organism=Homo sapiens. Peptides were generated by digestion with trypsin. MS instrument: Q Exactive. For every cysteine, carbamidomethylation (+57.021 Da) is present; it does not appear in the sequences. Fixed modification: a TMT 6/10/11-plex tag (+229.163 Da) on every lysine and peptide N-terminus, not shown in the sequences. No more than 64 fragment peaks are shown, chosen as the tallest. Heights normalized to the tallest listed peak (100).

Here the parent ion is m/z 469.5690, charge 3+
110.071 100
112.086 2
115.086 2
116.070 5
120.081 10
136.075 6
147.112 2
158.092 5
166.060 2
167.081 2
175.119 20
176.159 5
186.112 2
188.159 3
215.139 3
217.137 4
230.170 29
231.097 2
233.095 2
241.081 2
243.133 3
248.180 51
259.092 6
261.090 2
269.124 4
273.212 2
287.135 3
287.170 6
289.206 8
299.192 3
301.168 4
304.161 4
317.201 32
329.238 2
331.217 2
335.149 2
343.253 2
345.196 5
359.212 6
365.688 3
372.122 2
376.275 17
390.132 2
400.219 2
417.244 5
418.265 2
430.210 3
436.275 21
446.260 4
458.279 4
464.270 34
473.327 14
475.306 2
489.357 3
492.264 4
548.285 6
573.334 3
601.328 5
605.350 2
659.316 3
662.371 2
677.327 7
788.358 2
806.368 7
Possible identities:
* SFHEEMLER, probability 0.99
Precursor error: -0.8 ppm | Backbone bonds with an ion: 8 of 8 | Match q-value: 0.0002 | From protein: eIF-2-alpha kinase GCN2 (EIF2AK4, Q9P2K8) | Position in protein: 144-152 | Neutral mass: 1405.685 Da
Matched peaks:
m/z 110.071: Imm-H
m/z 464.270: b2+
m/z 317.201: b1+
m/z 230.170: intact tag
m/z 436.275: a2+
m/z 175.119: y1+
m/z 120.081: Imm-F
m/z 289.206: a1+
m/z 806.368: y6+
m/z 677.327: y5+
m/z 259.092: EE internal
m/z 548.285: y4+
m/z 601.328: b3+
m/z 158.092: y1-NH3+
m/z 417.244: y3+
m/z 301.168: b3++
m/z 304.161: y2+
m/z 446.260: b2-H2O+
m/z 365.688: b4++
m/z 573.334: a3+
m/z 215.139: LE-CO internal
m/z 430.210: b5++
m/z 659.316: y5-H2O+
m/z 243.133: LE internal
m/z 287.135: y2-NH3+
m/z 233.095: EM-CO internal
m/z 112.086: Imm-R-NH3
m/z 400.219: y3-NH3+
m/z 241.081: EE-H2O internal
m/z 261.090: EM internal
m/z 231.097: EE-CO internal
m/z 372.122: EEM-H2O internal
m/z 390.132: EEM internal
m/z 788.358: y6-H2O+